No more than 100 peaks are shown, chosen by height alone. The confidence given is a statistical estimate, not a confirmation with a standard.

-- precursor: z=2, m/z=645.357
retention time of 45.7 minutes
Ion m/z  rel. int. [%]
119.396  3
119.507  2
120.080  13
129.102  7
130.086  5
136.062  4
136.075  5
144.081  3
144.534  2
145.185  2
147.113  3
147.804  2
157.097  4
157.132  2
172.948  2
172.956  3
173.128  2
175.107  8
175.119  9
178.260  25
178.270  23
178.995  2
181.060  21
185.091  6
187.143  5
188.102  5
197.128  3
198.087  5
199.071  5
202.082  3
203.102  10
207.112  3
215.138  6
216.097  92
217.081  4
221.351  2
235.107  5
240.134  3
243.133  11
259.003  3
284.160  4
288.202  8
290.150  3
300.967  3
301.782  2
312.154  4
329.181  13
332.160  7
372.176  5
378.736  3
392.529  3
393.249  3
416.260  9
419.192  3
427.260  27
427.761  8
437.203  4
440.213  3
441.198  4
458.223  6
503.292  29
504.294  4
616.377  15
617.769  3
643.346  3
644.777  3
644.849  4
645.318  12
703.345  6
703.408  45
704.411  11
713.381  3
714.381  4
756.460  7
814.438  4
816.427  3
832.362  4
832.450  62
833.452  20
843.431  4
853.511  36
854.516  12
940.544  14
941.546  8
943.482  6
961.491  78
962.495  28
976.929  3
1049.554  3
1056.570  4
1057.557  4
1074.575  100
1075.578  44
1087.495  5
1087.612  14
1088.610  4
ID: TTFSPPVVAATAK
Certainty: probable, 90%
Mods: none | Cleavages seen: 5 of 12 | Source protein: RAP1 GTPase activating protein 2 (RAP1GAP2, A0A2I3M1N8) | Protein positions: 582-594 | Neutral mass: 1288.699 Da
Peaks accounted for: y_1 +K 147.113, y_8 756.460, y_8^2+ 378.736, y_9 +P 853.511, y_9^2+ 427.260, y_10 +S 940.544, y_11 +F 1087.612, b_2 +TT 203.102, b_4 +FS 437.203, y_1-H2O 129.102, y_1-NH3 130.086, b_2-H2O 185.091, b_3-H2O 332.160, b_4-H2O 419.192, a_2 175.107, Imm-F 120.080, y_9^2+ iso1 427.761, y_9 iso1 854.516, y_10 iso1 941.546, y_11 iso1 1088.610

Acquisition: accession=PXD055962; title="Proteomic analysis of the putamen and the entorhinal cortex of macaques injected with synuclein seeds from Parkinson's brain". Recorded for this sample: organism: Papio (baboon). The sample was digested using trypsin. Measured on Orbitrap Fusion Lumos (HCD).